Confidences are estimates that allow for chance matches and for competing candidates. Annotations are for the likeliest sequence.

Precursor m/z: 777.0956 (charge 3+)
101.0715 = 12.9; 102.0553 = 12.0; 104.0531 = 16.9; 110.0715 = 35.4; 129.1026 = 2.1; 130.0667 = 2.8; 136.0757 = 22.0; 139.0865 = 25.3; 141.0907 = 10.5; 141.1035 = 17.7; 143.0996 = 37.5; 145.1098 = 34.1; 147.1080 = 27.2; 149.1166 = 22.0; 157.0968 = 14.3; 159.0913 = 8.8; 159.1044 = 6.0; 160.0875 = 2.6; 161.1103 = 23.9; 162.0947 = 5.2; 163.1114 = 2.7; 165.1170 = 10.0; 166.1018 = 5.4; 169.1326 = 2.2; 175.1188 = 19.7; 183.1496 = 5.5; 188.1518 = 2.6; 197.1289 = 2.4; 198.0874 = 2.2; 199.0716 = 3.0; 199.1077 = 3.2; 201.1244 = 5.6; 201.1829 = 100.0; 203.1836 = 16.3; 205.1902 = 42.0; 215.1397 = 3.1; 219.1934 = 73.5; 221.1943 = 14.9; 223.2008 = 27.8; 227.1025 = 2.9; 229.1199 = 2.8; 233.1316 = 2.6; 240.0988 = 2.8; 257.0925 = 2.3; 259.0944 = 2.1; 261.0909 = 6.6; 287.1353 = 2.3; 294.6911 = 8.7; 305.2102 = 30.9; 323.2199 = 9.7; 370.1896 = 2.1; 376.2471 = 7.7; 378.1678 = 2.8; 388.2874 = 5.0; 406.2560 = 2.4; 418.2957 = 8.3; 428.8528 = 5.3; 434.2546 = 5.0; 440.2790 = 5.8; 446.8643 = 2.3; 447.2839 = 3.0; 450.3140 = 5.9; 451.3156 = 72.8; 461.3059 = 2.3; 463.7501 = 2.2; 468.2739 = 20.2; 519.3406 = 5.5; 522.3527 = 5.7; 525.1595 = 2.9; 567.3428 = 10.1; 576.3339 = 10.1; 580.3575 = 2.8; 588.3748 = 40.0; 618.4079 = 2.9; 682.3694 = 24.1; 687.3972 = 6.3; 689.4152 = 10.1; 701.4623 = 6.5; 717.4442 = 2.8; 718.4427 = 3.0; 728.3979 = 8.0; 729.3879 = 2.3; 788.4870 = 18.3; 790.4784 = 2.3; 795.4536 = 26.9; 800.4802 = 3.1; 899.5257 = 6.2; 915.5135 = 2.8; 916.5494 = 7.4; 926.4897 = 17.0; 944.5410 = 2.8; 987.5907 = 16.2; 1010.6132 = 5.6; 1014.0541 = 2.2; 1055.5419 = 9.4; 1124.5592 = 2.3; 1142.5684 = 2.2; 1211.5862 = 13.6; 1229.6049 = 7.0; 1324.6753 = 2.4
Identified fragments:
451.3156 y1 +K(+304.21)
588.3748 y2 +H
294.6911 y2 2+
701.4623 y3 +I
788.4870 y4 +S
916.5494 y5 +Q
987.5907 y6 +A
468.2739 b1 +(+304.21)-Y
567.3428 b2 +V
682.3694 b3 +D
795.4536 b4 +L
926.4897 b5 +M
1055.5419 b6 +E
1142.5684 b7 +S
1229.6049 b8 +S
899.5257 y5-NH3
1124.5592 b7-H2O
1211.5862 b8-H2O
1324.6753 b9-H2O
440.2790 a1
287.1353 internal AQS
101.0715 imm. Q
102.0553 imm. E
104.0531 imm. M
110.0715 imm. H
136.0757 imm. Y
305.2102 tag ion
Putative IDs:
#1 (+304.21)-YVDLMESSIAQSIHK(+304.21) (99%)
Formula: C89[13C]14H169N25[15N]2O31S
Theoretical neutral mass: 2328.2609 Da
Share of listed intensity explained: 37%
Cleavages seen: 14 of 14

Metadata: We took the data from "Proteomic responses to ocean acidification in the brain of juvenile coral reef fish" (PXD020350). Species sampled: Acanthochromis polyacanthus. Sample conditions: material: whole brain; time: juvenile, 5 weeks old; extract: protein, tryptic peptides, SCX fractionated; mixed channels: control and elevated CO2 (short-term, long-term, inter-generational) for sensitive and tolerant parental phenotypes. Protease for the digest: trypsin. Instrument | Q Exactive HF.